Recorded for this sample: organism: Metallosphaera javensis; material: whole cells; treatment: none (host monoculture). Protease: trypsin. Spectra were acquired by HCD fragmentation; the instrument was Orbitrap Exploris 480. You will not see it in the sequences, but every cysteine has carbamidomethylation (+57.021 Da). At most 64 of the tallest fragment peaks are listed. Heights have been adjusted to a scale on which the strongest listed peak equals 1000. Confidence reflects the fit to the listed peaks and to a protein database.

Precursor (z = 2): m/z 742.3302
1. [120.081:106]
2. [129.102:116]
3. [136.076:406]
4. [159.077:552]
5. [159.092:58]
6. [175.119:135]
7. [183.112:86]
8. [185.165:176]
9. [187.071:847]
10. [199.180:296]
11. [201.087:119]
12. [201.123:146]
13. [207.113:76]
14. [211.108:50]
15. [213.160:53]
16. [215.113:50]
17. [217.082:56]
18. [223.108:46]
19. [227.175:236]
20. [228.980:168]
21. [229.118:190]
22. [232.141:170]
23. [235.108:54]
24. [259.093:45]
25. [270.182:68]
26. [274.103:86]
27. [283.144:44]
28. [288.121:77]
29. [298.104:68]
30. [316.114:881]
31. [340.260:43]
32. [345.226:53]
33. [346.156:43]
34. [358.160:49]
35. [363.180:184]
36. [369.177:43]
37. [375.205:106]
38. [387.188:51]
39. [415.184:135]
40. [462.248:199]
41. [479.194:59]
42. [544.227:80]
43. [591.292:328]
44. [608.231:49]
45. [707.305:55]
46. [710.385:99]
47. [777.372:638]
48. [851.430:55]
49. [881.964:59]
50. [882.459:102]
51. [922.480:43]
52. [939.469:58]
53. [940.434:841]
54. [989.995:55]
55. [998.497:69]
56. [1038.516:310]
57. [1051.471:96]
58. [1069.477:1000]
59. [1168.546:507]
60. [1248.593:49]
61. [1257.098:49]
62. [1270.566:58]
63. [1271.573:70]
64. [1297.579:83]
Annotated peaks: 1069.477 = y8 | 316.114 = b3 | 187.071 = b2 | 940.434 = y7 | 777.372 = y6 | 159.077 = a2 | 1168.546 = y9 | 136.076 = imm Y | 591.292 = y5 | 462.248 = y4 | 229.118 = EV internal | 363.180 = y3 | 232.141 = y2 | 201.123 = EV-CO internal | 175.119 = y1 | 415.184 = b4 | 201.087 = AE internal | 1051.471 = y8-H2O | 1297.579 = y10 | 544.227 = b5 | 288.121 = a3 | 298.104 = b3-H2O | 479.194 = EYW internal | 159.092 = imm W | 387.188 = a4 | 211.108 = EV-H2O internal | 215.113 = y2-NH3 | 358.160 = EVE internal | 608.231 = EYWE internal | 346.156 = y3-NH3
Top candidate: DAEVEYWEVMGR
Conf.: firm
Formula: C65H94N16O22S
Calculated monoisotopic mass: 1482.6449 Da
Explained intensity: 72%
Cleavages seen: 10 of 11
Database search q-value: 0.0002
Neutral mass: 1482.646 Da
Residues whose order the peaks leave open: D1-A2